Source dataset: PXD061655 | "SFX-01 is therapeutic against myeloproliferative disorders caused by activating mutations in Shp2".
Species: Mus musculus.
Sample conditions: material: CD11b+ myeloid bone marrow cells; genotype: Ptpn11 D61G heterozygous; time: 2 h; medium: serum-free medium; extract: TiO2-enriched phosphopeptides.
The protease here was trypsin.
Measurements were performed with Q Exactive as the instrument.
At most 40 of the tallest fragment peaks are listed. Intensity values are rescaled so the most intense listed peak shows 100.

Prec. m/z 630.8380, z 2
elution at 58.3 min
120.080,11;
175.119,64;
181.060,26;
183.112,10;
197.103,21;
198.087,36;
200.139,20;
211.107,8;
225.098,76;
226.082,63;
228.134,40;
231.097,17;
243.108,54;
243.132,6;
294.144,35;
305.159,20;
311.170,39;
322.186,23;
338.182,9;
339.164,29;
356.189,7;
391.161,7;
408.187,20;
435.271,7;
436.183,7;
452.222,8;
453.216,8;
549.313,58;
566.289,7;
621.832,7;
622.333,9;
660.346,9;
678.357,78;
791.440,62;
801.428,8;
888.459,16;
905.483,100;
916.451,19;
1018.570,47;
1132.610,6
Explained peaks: y1 +R (175.119), y2 +F (322.186), y3 +L (435.271), y4 +N (549.313), y5 +E (678.357), y6 +I (791.440), y7 +N (905.483), y8 +I (1018.570), y9 +N (1132.610), b2 +QN (243.108), b3 +I (356.189), y2-NH3 (305.159), y5-H2O (660.346), y7-NH3 (888.459), b2-H2O (225.098), b2-NH3 (226.082), b3-H2O (338.182), b3-NH3 (339.164), b4-H2O (452.222), b5-NH3 (566.289), precursor-H2O^2 (621.832), int. NI-CO (200.139), int. NI (228.134), int. IE (243.132), Imm-F (120.080), precursor-H2O^2 M+1 (622.333)
Candidate: QNINIENLFR
Probability correct: 99%
Modified residues: none; Formula: C55H89N17O17; Theoretical neutral mass: 1259.6622 Da; Share of listed intensity explained: 76%; Bonds covered: 9 of 9; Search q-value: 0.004; Protein: Protein S100-A8 (S100a8, P27005); Neutral mass: 1259.661 Da